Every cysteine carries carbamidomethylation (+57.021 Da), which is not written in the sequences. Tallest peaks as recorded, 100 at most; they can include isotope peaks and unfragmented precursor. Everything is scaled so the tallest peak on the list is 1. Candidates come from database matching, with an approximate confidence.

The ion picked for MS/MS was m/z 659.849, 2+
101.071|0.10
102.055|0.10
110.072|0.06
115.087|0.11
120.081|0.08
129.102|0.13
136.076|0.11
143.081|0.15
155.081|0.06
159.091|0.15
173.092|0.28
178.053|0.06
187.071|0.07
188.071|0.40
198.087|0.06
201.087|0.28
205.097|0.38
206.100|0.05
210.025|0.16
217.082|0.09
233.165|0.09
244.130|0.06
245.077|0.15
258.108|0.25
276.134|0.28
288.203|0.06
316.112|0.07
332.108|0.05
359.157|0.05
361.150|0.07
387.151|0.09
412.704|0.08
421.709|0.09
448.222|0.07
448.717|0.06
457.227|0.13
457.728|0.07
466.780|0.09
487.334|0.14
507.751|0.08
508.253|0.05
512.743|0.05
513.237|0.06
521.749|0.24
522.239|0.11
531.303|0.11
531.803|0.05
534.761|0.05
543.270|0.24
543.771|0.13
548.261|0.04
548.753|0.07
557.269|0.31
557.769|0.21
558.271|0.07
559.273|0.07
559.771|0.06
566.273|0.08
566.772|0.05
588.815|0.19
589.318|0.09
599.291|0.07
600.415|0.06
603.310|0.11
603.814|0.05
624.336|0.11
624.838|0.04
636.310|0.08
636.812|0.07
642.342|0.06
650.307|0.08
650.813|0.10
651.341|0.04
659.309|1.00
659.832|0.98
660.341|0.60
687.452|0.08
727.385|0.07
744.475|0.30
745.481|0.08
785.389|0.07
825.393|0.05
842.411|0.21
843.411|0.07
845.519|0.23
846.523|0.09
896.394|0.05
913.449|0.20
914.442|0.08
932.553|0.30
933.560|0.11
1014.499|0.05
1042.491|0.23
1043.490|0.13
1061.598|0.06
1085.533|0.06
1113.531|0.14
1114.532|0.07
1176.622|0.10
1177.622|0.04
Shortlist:
1. AADESTGSIAKRL: confident
Elemental formula: C54H95N17O21; Explained intensity: 24%; Measured neutral mass: 1317.683 Da; Residues whose order the peaks leave open: A10-K11, R12-L13
Fragment ions: 102.06 = immonium E | 115.09 = a2 | 143.08 = b2 | 258.11 = b3 | 288.20 = y2 | 316.11 = int. ADE | 332.11 = int. DES | 359.16 = a4 | 387.15 = b4 | 466.78 = y9(2+) | 487.33 = y4 | 531.30 = y10(2+) | 531.80 = y10(2+) 13C | 588.82 = y11(2+) | 589.32 = y11(2+) 13C | 600.42 = y5 | 624.34 = y12(2+) | 624.84 = y12(2+) 13C | 651.34 = precursor-17(2+) | 687.45 = y6 | 744.48 = y7 | 745.48 = y7 13C | 845.52 = y8 | 846.52 = y8 13C | 932.55 = y9 | 933.56 = y9 13C | 1061.60 = y10 | 1176.62 = y11 | 1177.62 = y11 13C

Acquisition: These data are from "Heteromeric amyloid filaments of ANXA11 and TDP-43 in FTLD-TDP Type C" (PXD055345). The sample was obtained from Homo sapiens. Conditions of this sample: material: prefrontal cortex, sarkosyl-insoluble filament extract; clinical group: FTLD-TDP type C; extract: sarkosyl-insoluble, chymotrypsin digest; fraction: 1. Digestion: chymotrypsin. Spectra were acquired by HCD fragmentation; the instrument was Q Exactive Plus.